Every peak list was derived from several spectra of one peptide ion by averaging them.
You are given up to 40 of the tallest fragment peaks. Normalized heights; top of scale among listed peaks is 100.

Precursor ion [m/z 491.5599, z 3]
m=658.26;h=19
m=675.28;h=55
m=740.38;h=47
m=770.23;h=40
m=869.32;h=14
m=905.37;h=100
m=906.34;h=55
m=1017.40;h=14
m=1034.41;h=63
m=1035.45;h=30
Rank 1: YGAFETENEKER (high, 90%)
Mods: none | Chemical formula: C63H93N17O24 | Theoretical neutral mass: 1471.6579 Da | Intensity explained: 77% | Cleavages seen: 3 of 11 | Protein: Eukaryotic translation initiation factor 3 subunit A (TIF3A1, Q9XHR2) | Protein positions: 337-348 | Species: Zea mays
Annotated peaks: 675.28 (y5); 905.37 (y7); 1034.41 (y8); 658.26 (y5-NH3); 1017.40 (y8-NH3); 906.34 (y7 isotope); 1035.45 (y8 isotope)

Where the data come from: Organism of origin: Zea mays. Fragment ions were generated by HCD. Fragment m/z values are accurate only to about 0.5.